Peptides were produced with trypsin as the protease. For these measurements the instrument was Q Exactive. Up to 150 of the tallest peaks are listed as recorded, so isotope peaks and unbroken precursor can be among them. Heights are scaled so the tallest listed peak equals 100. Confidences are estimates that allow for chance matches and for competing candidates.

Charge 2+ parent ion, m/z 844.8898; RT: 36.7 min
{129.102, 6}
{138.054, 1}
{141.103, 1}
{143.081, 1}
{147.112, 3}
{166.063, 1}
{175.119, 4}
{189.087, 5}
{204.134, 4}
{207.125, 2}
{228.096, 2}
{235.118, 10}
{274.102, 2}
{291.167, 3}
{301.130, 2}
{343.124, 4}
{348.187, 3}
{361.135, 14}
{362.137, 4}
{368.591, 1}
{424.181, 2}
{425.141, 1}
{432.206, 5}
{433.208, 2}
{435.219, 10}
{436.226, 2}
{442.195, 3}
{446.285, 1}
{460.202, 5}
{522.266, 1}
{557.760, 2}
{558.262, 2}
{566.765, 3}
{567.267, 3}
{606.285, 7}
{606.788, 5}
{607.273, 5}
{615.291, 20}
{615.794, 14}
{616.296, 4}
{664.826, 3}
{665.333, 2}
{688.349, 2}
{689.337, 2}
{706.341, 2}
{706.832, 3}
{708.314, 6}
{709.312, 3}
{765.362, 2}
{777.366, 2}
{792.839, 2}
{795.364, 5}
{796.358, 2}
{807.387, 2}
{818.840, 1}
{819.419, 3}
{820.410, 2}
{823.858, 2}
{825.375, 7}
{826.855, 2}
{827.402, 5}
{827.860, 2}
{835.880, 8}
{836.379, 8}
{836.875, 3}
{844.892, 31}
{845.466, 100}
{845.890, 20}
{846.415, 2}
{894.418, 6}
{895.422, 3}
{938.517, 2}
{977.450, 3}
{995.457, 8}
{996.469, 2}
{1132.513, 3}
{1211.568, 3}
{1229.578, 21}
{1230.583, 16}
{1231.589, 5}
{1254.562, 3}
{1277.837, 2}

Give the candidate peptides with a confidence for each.
STGDVPHTSVTGDSGSGK
Estimated probability: 0.99

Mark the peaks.
129.10: y1-H2O
147.11: y1
189.09: b2
204.13: y2
207.13: int(PH-CO)
228.10: b3-H2O
235.12: int(PH)
274.10: int(TGD)
291.17: y3
343.12: b4-H2O
348.19: y4
361.14: b4
362.14: b4 isotope
432.21: a5
433.21: a5 isotope
435.22: y5
436.23: y5 isotope
442.20: b5-H2O
460.20: b5
522.27: int(PHTSV)
557.76: y12-H2O(2+)
558.26: y12-H2O(2+) isotope
566.77: y12(2+)
567.27: y12(2+) isotope
606.29: y13-H2O(2+)
606.79: y13-H2O(2+) isotope
607.27: y7
615.29: y13(2+)
615.79: y13(2+) isotope
616.30: y13(2+) 2nd isotope
664.83: y14(2+)
665.33: y14(2+) isotope
708.31: y8
709.31: y8 isotope
795.36: b8
807.39: y9
835.88: prec-H2O(2+)
836.38: prec-H2O(2+) isotope
836.88: prec-H2O(2+) 2nd isotope
844.89: prec(2+)
894.42: y10
895.42: y10 isotope
977.45: y11-H2O
995.46: y11
996.47: y11 isotope
1132.51: y12
1211.57: y13-H2O
1229.58: y13
1230.58: y13 isotope
1231.59: y13 2nd isotope
1254.56: b13